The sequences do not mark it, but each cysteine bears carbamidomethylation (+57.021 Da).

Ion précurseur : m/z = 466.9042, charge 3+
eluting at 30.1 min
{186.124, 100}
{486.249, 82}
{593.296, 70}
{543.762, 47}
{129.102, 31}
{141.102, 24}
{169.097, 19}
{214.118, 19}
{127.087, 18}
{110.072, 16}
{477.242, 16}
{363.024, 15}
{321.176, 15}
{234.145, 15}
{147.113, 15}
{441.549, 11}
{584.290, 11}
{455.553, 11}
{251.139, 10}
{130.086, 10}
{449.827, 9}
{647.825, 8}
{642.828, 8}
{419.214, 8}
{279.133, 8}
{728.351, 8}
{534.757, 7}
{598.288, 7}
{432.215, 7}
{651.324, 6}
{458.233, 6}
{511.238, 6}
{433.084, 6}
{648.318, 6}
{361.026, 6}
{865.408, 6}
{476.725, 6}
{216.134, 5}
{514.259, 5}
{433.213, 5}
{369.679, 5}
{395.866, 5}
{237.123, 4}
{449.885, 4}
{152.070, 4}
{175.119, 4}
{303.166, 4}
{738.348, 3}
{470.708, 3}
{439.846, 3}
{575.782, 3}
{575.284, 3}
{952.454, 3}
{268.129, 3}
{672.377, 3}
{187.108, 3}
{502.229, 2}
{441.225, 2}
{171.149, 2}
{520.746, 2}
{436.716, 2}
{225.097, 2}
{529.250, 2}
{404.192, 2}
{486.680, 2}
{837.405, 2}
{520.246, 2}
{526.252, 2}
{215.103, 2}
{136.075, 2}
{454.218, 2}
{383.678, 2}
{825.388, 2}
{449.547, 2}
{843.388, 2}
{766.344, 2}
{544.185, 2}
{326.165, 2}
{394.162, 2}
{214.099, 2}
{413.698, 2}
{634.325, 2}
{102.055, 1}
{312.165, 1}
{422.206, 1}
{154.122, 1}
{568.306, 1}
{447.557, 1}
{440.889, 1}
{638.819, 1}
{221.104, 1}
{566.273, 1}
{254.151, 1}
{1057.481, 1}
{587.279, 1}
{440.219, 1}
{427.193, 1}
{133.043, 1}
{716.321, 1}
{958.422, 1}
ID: NVVDVREEHSSK
Chance of being right: 99%
Other contenders: n/a
PTMs: none | Formula: C57H95N19O22 | Share of listed intensity explained: 61% | From protein: Semenogelin-2 (SEMG2, Q02383) | Neutral mass: 1397.691 Da | Stretches of unproven order: none
What each peak is:
E immonium	102.055
H immonium	110.072
y1-18	129.102
y1-17	130.086
y1	147.113
a2	186.124
internal VD-28	187.108
b2	214.118
internal VD	215.103
y2-18	216.134
internal HS	225.097
y2	234.145
y3-18	303.166
y3	321.176
y10^3+	395.866
y7^2+	436.716
y4	458.233
y8-18^2+	477.242
y8^2+	486.249
internal VREE	514.259
y9-18^2+	534.757
y9^2+	543.762
y10-18^2+	584.290
y5	587.279
y10^2+	593.296
y11^2+	642.828
y6	716.321

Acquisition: The specimen is from Homo sapiens. Recorded for this sample: material: ejaculated spermatozoa. The fragments were produced by HCD.